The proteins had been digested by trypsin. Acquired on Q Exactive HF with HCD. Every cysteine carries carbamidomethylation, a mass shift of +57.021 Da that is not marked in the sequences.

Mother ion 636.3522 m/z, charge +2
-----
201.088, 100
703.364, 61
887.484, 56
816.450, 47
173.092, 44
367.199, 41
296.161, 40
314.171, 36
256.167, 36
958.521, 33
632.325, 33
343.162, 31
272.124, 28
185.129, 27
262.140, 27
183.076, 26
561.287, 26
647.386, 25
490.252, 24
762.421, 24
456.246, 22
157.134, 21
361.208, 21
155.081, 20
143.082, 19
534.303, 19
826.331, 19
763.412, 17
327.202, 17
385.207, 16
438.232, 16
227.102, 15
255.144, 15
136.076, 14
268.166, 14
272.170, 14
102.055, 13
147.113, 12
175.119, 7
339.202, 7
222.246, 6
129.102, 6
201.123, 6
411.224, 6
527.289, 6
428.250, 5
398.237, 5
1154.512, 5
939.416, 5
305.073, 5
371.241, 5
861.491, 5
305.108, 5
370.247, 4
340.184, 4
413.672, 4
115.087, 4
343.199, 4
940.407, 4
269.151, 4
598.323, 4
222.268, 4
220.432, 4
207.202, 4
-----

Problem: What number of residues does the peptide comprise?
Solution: A total of 13 residues.

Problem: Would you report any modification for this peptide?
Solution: The answer is no.

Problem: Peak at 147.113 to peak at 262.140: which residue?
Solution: They sit 115.027 apart, and that matches aspartate (D) (residue mass 115.027).

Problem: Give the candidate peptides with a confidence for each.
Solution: EALAALAAAEVDK (confidence 0.90)

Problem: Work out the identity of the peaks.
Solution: 102.06 (a1); 115.09 (internal AA-28); 129.10 (y1-18); 143.08 (internal AA); 147.11 (y1); 157.13 (internal AL-28); 173.09 (a2); 183.08 (b2-18); 185.13 (internal AL); 201.09 (b2); 256.17 (internal ALA); 262.14 (y2); 272.12 (internal AAE); 296.16 (b3-18); 314.17 (b3); 327.20 (internal ALAA); 343.16 (internal AAAE); 343.20 (y3-18); 361.21 (y3); 367.20 (b4-18); 385.21 (b4); 428.25 (a5); 438.23 (b5-18); 456.25 (b5); 490.25 (y4); 561.29 (y5); 632.33 (y6); 703.36 (y7); 816.45 (y8); 887.48 (y9); 958.52 (y10)

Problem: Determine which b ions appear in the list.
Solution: b2, b3, b4 and b5.

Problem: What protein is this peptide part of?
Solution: CipC-like antibiotic response protein (SMACR_04397, A0A8S8ZT46), residues 102 to 114.

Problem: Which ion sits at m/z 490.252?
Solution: The annotation at m/z 490.252 is y4, which stands for the last 4 residues (EVDK), charge 1+.

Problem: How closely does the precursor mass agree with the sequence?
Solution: By calculation the m/z is 636.3457, which means an error of +10.2 ppm.